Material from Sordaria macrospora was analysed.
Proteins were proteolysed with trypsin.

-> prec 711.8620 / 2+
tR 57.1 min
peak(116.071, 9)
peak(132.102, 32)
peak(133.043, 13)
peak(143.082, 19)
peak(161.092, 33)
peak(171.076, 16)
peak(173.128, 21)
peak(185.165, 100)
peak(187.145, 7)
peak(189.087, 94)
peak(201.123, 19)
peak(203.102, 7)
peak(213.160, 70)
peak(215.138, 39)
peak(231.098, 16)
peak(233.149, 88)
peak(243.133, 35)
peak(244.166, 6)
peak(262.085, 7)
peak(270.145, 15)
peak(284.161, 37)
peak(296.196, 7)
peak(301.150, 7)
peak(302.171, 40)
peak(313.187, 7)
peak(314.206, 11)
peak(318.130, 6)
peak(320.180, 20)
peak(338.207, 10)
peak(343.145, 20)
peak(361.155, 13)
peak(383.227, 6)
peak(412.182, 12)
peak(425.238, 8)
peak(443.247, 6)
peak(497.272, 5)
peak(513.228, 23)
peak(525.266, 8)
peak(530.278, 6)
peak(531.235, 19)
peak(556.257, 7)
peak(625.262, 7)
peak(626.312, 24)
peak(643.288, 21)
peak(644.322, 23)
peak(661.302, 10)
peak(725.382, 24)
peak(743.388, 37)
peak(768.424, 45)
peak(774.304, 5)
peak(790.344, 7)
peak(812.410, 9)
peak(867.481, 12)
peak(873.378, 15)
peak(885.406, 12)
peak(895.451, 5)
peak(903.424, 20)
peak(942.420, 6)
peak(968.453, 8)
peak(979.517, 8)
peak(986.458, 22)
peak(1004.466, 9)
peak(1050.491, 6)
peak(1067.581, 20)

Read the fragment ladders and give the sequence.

The neutral mass of the precursor (m/z 711.8620, 2+) is 1421.709 Da.

Take water plus a proton (19.018) as the start and read the y series from the C-terminus:
y1 132.102: +113.084 = L/I
y2 233.149: +101.047 = T
y3 320.180: +87.031 = S
Subtract the last y ion from the whole peptide (MH+): 1102.54 = a gap of unknown composition

b ladder from the N-terminus, baseline proton = 1.007:
b2 213.160: +212.153 = a gap that could be L/I + V
b3 314.206: +101.046 = T
b4 443.247: +129.041 = E
b5 530.278: +87.031 = S
b ion 644.322: +114.044 = maybe N, or G + G
b ion 743.388: +99.066 = V
b ion 903.424: +160.036 = C(+57.02)
b ion 1004.466: +101.042 = T

Between the cleavages of b 1004.466 and y 320.180, by the precursor mass: 99.08 = V

These steps get as far as <212.153>TES<114.044>VC[Carbamidomethyl]TVSTL, leaving the gaps open. Leu and Ile weigh the same, so both are written L.

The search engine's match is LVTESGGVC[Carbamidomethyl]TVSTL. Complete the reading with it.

212.153 = LV (calculated 212.152)
114.044 = GG (calculated 114.043)
Its calculated mass is 1421.707 Da, and the precursor gives 1421.709.

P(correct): 0.99
Peaks accounted for:
a2: 185.165
ST internal: 189.087
y2: 233.149
b2: 213.160
y3-H2O: 302.171
y2-H2O: 215.138
b8: 743.388
ST-CO internal: 161.092
y1: 132.102
b7-H2O: 626.312
b8-H2O: 725.382
b7: 644.322
b10-H2O: 986.458
VT-CO internal: 173.128
y3: 320.180
b9: 903.424
VC[Carbamidomethyl]T-H2O internal: 343.145
VT internal: 201.123
ST-H2O internal: 171.076
TE internal: 231.098
imm(C(cam)): 133.043
VC[Carbamidomethyl]T internal: 361.155
b9-H2O: 885.406
b3: 314.206
b10: 1004.466
b4-H2O: 425.238
b3-H2O: 296.196
C[Carbamidomethyl]T internal: 262.085
SGGV internal: 301.150
TE-CO internal: 203.102
TES internal: 318.130
b4: 443.247
b5: 530.278